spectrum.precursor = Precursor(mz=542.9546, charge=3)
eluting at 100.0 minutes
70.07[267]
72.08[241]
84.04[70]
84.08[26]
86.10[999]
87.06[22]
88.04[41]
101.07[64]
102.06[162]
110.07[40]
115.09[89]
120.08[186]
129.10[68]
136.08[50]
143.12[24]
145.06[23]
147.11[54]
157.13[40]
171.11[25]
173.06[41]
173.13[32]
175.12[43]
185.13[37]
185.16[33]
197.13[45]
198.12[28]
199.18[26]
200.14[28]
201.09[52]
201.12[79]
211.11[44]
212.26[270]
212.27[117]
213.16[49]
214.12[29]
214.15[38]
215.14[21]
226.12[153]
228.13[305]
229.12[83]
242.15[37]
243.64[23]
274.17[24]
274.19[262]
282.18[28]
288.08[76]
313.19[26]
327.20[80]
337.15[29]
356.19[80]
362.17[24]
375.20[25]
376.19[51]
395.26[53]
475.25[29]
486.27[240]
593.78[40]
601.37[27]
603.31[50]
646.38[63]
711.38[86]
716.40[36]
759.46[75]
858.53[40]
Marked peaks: 175.12 (y1+ +R); 274.19 (y2+ +V); 486.27 (y4+ +PD); 243.64 (y4++); 711.38 (y6+ +PQ); 356.19 (y6++); 229.12 (b2+ +LD); 376.19 (b3+ +F); 475.25 (b4+ +V); 603.31 (b5+ +Q); 716.40 (b6+ +L); 211.11 (b2-H2O+); 201.12 (a2+); 157.13 (internal LA-CO); 185.13 (internal LA); 198.12 (internal PQ-CO); 200.14 (internal VQ-CO); 201.09 (internal AE); 214.15 (internal QL-CO); 226.12 (internal PQ); 228.13 (internal VQ); 242.15 (internal QL); 313.19 (internal QLA); 362.17 (internal DFV); 375.20 (internal FVQ); 70.07 (P immonium); 72.08 (V immonium); 84.04 (E-H2O immonium); 86.10 (L/I immonium); 88.04 (D immonium); 101.07 (Q immonium); 102.06 (E immonium); 120.08 (F immonium)
Leading candidate: LDFVQLAEPQPDVR
Chance of being right: 0.99
Modified residues: none | Calculated mass: 1625.8413 Da | Precursor error: +0.4 ppm | Share of listed intensity explained: 71% | Protein: YbgI/family dinuclear metal center protein (CNAG_05614, J9W1Z9) | Residues: 177-190 | Neutral mass: 1625.842 Da | Order not fixed by the main ion series: L1-D2, A7-E8, P9-Q10, P11-D12

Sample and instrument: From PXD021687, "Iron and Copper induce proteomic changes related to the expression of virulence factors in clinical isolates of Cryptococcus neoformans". The biological material was derived from Cryptococcus neoformans VNI. Recorded for this sample: strain: clinical isolate 2807 (VNI); material: cytoplasmic protein extract of yeast cells; medium: minimal medium. Proteolytic enzyme: trypsin. Instrument = Q Exactive HF.